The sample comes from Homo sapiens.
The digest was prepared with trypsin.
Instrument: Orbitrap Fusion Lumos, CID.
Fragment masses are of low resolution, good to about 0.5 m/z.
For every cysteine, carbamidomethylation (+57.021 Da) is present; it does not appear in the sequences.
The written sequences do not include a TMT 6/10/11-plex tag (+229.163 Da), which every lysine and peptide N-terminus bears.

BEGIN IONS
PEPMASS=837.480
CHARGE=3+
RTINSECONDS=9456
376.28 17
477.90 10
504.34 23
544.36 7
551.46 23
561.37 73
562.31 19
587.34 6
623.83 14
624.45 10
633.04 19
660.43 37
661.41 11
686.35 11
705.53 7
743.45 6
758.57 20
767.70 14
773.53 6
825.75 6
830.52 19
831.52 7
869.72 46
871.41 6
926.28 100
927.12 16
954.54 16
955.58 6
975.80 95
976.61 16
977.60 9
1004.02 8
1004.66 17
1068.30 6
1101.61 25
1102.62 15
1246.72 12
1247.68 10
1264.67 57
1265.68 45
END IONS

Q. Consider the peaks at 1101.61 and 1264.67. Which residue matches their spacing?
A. gap=163.06; residue=tyrosine (Y); residue mass=163.06

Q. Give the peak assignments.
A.
- y1, 376.28
- y2, 504.34
- y3, 561.37
- y4, 660.43
- y5, 773.53
- y6, 830.52
- y7, 977.60
- y10, 1246.72
- y11^2, 705.53
- y14^2, 871.41
- b7, 954.54
- b7^2, 477.90
- b8, 1101.61
- b8^2, 551.46
- b9, 1264.67
- b9^2, 633.04
- b12^2, 767.70
- b14^2, 869.72
- b15^2, 926.28
- b16^2, 975.80
- b17^2, 1004.02
- b18^2, 1068.30
- y3-NH3, 544.36
- b12-H2O^2, 758.57
- y10^2 or b9-H2O^2, 623.83
- y3 M+1, 562.31
- y4 M+1, 661.41
- y6 M+1, 831.52
- b7 M+1, 955.58
- b8 M+1, 1102.62
- y10 M+1, 1247.68
- b9 M+1, 1265.68

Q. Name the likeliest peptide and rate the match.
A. LQAPMALFYPATFGIVGQK - high, 99%

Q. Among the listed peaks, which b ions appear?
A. b7, b8, b9, b12, b14, b15, b16, b17 and b18.

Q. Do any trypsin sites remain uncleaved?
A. Zero.

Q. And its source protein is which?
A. Actin-related protein 8 (ACTR8, Q9H981), residues 386 to 404.